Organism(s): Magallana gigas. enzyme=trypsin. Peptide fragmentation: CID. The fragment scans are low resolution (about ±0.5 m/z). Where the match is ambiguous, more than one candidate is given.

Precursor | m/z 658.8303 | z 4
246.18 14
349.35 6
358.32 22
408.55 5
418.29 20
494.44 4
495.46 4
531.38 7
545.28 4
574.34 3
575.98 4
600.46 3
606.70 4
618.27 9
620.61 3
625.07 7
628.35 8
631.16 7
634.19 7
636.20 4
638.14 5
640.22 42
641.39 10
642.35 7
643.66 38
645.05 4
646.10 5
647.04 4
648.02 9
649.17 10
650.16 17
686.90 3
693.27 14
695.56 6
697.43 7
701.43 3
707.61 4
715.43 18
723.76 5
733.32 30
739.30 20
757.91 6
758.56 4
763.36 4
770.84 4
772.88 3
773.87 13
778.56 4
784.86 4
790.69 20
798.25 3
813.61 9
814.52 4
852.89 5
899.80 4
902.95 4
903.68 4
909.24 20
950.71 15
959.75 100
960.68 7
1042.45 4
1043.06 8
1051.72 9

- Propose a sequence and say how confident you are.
  FNDEHIPESPFKVYITPSIGDAR
Certainty: very strong, 99%
Other possibilities: nothing close

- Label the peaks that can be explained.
  246.18	y2
358.32	y7++
418.29	y4
531.38	y5
618.27	y6
640.22	b16+++
697.43	y7-H2O
715.43	y7
739.30	b19+++ or b6-NH3
909.24	b15++
950.71	b16-H2O++
959.75	b16++
1051.72	b18++

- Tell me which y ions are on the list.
  y2, y4, y5, y6 and y7.

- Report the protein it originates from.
  Filamin-C (CGI_10003521, K1PW06), residues 2684 to 2706; the same sequence is also encoded elsewhere (other genes: 2).

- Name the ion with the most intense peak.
  What appears at m/z 959.75 is b16++, namely the first 16 residues (FNDEHIPESPFKVYIT), charge 2+.

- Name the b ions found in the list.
  b15, b16 and b18.